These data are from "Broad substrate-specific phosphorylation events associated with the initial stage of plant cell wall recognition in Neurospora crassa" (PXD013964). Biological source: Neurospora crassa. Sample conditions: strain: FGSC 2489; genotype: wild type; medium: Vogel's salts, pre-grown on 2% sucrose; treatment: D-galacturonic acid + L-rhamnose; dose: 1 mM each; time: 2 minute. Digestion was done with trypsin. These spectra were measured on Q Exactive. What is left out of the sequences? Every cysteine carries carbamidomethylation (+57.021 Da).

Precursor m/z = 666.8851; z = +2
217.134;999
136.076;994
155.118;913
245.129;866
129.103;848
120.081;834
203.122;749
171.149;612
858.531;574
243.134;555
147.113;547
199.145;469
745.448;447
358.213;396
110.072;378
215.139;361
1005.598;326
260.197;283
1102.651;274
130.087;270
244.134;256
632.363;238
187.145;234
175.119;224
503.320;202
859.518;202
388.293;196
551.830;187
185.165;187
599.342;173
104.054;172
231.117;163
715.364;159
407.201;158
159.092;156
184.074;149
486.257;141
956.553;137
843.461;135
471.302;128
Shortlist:
1. VMPFLLEDKLK	very high
Backbone bonds with an ion: 9 of 10 | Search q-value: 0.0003 | Protein's organism: Neurospora crassa | Measured neutral mass: 1331.756 Da | Residues whose order the peaks leave open: V1-M2
Peak identities:
- 104.054: imm(M)
- 120.081: imm(F)
- 129.103: y1-H2O
- 130.087: y1-NH3
- 147.113: y1
- 203.122: a2
- 231.117: b2
- 260.197: y2
- 358.213: int(PFL)
- 388.293: y3
- 486.257: int(LEDK)
- 503.320: y4
- 551.830: y9++
- 632.363: y5
- 715.364: int(PFLLED)
- 745.448: y6
- 858.531: y7
- 1005.598: y8
- 1102.651: y9